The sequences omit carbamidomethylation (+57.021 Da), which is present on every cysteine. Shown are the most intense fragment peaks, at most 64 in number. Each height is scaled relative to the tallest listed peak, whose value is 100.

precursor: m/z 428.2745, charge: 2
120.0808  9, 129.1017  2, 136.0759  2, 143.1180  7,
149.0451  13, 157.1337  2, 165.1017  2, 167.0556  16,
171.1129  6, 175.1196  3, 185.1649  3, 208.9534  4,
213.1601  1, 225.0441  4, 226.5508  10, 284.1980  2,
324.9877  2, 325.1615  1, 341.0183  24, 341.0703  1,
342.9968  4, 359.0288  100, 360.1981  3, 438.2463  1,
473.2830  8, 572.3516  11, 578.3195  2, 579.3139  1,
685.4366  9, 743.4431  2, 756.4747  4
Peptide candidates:
#1 VAIVLQGR, confident
Elemental formula: C38H70N12O10 | Monoisotopic mass: 854.5338 Da | Mass error: +0.8 ppm | Matched intensity: 21% | Cleavages seen: 6 of 7 | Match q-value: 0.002 | Residues the ladder does not order: Q6-G7
Labelled peaks:
143.1180 → a2
171.1129 → b2
175.1196 → y1
284.1980 → b3
360.1981 → y3
473.2830 → y4
572.3516 → y5
685.4366 → y6
756.4747 → y7

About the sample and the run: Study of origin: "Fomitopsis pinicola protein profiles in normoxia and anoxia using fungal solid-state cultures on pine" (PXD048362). The specimen is from Fomitopsis pinicola. The protease used was trypsin. These spectra were measured on Orbitrap Exploris 480.